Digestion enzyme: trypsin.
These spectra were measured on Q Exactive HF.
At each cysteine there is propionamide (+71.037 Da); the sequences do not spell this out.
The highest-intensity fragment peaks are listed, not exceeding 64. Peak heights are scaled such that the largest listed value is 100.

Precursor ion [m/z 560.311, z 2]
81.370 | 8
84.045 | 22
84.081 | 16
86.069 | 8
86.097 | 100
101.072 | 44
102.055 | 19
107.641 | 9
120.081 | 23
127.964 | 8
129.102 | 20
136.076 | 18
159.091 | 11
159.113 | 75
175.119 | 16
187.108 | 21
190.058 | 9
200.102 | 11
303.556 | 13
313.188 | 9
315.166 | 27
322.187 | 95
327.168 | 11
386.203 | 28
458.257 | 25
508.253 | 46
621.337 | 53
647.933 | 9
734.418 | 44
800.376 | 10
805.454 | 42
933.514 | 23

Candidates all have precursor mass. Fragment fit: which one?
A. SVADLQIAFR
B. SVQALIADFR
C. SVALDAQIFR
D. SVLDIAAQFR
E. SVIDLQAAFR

Option B, SVQALIADFR.

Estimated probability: 99%
Fragment assignments:
* 175.119 = y1
* 322.187 = y2
* 508.253 = y4
* 621.337 = y5
* 734.418 = y6
* 805.454 = y7
* 933.514 = y8
* 187.108 = b2
* 315.166 = b3
* 386.203 = b4
* 458.257 = y8-H2O++
* 159.113 = a2
* 200.102 = internal QA
* 313.188 = internal QAL
* 84.045 = imm. Q-NH3
* 86.097 = imm. L/I
* 101.072 = imm. Q
* 120.081 = imm. F